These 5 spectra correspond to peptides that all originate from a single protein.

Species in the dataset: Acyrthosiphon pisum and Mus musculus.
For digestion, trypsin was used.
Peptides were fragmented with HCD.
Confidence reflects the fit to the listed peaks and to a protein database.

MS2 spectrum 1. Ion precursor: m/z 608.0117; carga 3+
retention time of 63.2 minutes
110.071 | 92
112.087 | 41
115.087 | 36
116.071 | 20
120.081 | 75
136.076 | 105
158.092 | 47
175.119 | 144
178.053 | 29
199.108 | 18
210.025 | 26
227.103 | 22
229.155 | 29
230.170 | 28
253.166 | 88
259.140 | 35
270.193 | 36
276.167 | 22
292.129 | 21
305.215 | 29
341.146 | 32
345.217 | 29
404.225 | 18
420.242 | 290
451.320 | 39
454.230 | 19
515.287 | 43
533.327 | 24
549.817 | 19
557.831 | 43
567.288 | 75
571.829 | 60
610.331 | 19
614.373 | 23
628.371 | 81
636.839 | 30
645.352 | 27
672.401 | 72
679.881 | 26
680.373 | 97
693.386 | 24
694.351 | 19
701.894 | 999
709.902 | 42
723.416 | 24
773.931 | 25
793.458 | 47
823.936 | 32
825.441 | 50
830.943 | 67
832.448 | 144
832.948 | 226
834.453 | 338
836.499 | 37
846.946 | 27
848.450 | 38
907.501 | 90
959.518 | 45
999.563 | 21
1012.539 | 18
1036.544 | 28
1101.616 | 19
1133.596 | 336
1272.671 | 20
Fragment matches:
mz,ion
112.087,R-NH3 immonium
136.076,Y immonium
158.092,y1-NH3
175.119,y1
199.108,PE-CO internal
227.103,PE internal
259.140,y2-NH3
270.193,IR internal
276.167,y2
292.129,YQ internal
305.215,whole tag
341.146,PEN internal
345.217,b3++
404.225,y3
420.242,b1
454.230,PENI internal
515.287,b6++
533.327,b2
567.288,y4
571.829,b7++
628.371,b8++
636.839,y10-NH3++
645.352,y10++
672.401,b3-NH3
680.373,y5
693.386,y11-NH3++
701.894,y11++
709.902,b9++
773.931,b10++
793.458,y6
907.501,y7
1012.539,b6-NH3
1036.544,y8
1133.596,y9
1272.671,y10-NH3
Candidate: (tmtpro)-DIRPENIIYQTR, probability 99%

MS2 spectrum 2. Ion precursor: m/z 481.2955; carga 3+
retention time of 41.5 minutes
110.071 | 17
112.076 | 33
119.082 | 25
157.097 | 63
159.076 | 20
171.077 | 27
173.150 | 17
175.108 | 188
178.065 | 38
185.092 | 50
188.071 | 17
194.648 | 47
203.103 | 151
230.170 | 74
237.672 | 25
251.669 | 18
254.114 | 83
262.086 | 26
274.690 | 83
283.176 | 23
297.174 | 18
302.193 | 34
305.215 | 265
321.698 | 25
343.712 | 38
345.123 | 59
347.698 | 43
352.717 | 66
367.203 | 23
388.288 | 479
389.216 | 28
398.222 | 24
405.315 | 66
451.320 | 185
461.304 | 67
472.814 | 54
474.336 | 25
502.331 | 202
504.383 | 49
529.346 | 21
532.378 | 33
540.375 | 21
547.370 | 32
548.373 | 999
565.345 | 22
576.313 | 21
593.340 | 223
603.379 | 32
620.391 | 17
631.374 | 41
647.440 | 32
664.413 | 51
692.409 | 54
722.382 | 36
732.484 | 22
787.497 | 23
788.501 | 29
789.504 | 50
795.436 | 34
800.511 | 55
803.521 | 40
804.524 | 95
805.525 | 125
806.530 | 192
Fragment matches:
mz,ion
175.108,a2
185.092,b2-H2O
203.103,b2
274.690,y2++
305.215,whole tag
345.123,b3-H2O
389.216,b4-H2O++
398.222,b4++
451.320,y1
540.375,y4++
548.373,y2
620.391,y5++
647.440,y3
692.409,C(cam)K(tmtpro)V internal
795.436,b4
Candidate: TTC(cam)K(tmtpro)VPK(tmtpro), probability 98%

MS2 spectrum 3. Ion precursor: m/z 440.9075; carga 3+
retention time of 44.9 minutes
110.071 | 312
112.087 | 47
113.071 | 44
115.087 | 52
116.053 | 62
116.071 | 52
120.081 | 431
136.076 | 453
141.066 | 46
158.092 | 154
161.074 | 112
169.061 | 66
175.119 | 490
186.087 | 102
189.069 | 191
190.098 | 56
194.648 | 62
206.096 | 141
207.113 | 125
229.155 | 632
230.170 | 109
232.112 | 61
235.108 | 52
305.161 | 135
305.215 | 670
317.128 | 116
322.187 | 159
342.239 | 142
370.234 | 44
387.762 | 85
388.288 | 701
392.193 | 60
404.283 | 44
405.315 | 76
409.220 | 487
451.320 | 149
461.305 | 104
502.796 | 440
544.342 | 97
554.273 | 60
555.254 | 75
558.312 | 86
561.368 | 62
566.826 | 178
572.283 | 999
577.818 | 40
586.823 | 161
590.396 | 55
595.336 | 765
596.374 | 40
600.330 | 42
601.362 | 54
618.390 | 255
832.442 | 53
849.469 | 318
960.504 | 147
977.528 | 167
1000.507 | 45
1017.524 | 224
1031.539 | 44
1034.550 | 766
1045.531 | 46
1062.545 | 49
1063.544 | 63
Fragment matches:
mz,ion
112.087,R-NH3 immonium
120.081,F immonium
136.076,Y immonium
158.092,y1-NH3
161.074,a2
175.119,y1
186.087,GQ internal
189.069,b2
207.113,SF-CO internal
235.108,SF internal
305.161,y2-NH3
305.215,whole tag
317.128,b3
322.187,y2
392.193,y3-NH3
409.220,y3
502.796,y5++
554.273,y4-H2O
555.254,y4-NH3
558.312,y6-NH3++
561.368,QK(tmtpro) internal
566.826,y6++
572.283,y4
586.823,y7-NH3++
595.336,y7++
596.374,K(tmtpro)Y internal
618.390,GQK(tmtpro) internal
Candidate: MGQK(tmtpro)YSFR, probability 99%

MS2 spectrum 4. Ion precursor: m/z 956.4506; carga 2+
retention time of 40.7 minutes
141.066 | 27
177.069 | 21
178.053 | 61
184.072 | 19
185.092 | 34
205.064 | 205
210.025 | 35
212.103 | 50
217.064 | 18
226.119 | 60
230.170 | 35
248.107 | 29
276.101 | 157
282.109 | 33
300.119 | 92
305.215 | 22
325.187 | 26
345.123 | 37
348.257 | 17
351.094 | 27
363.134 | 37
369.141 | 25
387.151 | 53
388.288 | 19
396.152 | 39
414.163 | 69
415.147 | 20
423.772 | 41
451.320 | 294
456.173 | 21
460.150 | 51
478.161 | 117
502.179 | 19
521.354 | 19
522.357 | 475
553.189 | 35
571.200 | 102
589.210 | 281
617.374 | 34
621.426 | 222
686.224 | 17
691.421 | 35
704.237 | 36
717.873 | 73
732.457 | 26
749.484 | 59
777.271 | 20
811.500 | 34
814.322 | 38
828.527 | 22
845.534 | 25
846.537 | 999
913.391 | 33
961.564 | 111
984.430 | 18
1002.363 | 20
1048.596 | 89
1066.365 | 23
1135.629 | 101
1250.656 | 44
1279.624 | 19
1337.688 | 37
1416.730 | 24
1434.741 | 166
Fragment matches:
mz,ion
141.066,b2-CH4SO
177.069,a2
185.092,PS internal
205.064,b2
212.103,b3-CH4SO
226.119,PQ internal
248.107,a3
276.101,b3
282.109,SDP-H2O internal
300.119,SDP internal
305.215,whole tag
325.187,PQV internal
345.123,b4-H2O
363.134,b4
387.151,SDPS internal
414.163,b5-CH4SO
415.147,DPSD internal
451.320,y1
460.150,b5-H2O
478.161,b5
522.357,y2
589.210,PSDSSD internal
621.426,y3
717.873,y11++
732.457,y4-NH3
749.484,y4
777.271,b8
846.537,y5
961.564,y6
1002.363,b11-CH4SO
1048.596,y7
1066.365,b11
1135.629,y8
1250.656,y9
1337.688,y10
1416.730,y11-H2O
1434.741,y11
Candidate: M(ox)GASDPSDSSDPQVAK(tmtpro), probability 99%

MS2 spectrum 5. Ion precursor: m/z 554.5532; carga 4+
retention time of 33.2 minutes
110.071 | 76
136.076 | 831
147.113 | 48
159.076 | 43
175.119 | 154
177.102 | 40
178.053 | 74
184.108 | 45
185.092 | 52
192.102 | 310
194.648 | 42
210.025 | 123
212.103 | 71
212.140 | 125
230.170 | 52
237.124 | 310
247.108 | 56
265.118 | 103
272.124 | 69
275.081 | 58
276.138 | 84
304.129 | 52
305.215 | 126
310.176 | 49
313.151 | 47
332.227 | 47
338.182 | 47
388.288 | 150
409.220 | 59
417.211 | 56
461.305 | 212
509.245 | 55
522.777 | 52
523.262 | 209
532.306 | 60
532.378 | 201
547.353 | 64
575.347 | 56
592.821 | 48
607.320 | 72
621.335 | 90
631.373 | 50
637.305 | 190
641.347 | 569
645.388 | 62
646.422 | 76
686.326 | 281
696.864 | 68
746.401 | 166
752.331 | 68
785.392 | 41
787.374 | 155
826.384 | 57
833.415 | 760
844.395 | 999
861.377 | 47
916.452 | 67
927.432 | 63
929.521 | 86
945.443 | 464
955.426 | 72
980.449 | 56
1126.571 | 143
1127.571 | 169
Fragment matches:
mz,ion
136.076,Y immonium
175.119,y1
305.215,whole tag
338.182,y2
509.245,y4
532.378,b2
592.821,y7++
637.305,y5
641.347,y8++
645.388,PK(tmtpro)D internal
646.422,b3
696.864,y9-NH3++
752.331,y6
785.392,y10++
833.415,y11-H2O++
Candidate: VK(tmtpro)NC(cam)QPK(tmtpro)DQGNYR, probability 99%

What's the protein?
Titin (Ttn, A2ASS6, Mus musculus).